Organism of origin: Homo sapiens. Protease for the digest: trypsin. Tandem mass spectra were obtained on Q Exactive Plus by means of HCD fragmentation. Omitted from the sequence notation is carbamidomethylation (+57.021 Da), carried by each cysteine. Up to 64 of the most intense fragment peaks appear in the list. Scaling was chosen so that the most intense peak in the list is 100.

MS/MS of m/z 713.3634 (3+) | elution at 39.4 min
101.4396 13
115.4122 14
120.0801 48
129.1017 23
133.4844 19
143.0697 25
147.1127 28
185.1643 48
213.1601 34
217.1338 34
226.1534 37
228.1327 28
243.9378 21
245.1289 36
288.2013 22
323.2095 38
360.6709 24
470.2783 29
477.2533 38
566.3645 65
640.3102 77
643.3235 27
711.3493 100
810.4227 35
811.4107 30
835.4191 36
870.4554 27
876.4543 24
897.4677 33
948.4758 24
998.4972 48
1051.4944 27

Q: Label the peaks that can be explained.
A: 129.10 y1-H2O, 147.11 y1, 185.16 a2, 213.16 b2, 228.13 int. LN, 477.25 y4, 640.31 y5, 643.32 b6, 711.35 y6, 810.42 y7, 870.46 b8, 998.50 y9

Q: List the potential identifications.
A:
* VLTAEELNAAQTSVAYGCIK (very high, 99%)